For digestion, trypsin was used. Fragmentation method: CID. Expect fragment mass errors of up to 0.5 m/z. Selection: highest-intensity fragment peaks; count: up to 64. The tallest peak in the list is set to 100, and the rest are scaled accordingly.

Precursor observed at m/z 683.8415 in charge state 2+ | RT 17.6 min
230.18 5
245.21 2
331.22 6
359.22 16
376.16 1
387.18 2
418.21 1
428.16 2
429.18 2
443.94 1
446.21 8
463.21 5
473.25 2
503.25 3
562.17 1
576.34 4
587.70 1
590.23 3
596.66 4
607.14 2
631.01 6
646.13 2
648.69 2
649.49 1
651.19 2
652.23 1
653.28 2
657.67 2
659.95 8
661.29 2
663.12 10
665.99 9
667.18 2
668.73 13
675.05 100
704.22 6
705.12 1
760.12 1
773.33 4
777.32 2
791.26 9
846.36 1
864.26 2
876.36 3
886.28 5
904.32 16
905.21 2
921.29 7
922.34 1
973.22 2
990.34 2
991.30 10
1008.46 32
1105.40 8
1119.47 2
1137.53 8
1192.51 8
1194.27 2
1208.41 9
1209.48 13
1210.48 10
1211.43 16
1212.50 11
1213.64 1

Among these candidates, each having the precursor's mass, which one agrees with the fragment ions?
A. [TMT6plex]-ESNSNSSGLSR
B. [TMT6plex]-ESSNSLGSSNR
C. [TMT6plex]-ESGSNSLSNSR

C, namely [TMT6plex]-ESGSNSLSNSR. Ion types: b and y; matched: 6 for A, 9 for B and 18 for C.

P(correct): 99%
Fragment ions: 331.22 [a(1)+], 359.22 [b(1)+], 446.21 [b(2)+], 463.21 [y(4)+], 503.25 [b(3)+], 576.34 [y(5)+], 590.23 [b(4)+], 663.12 [y(6)+], 675.05 [prec-H2O++], 704.22 [b(5)+], 705.12 [b(5)+ isotope], 773.33 [b(6)-H2O+], 777.32 [y(7)+], 791.26 [b(6)+], 864.26 [y(8)+], 876.36 [a(7)+], 886.28 [b(7)-H2O+], 904.32 [b(7)+], 905.21 [b(7)+ isotope], 921.29 [y(9)+], 922.34 [y(9)+ isotope], 991.30 [b(8)+], 1008.46 [y(10)+], 1105.40 [b(9)+], 1192.51 [b(10)+]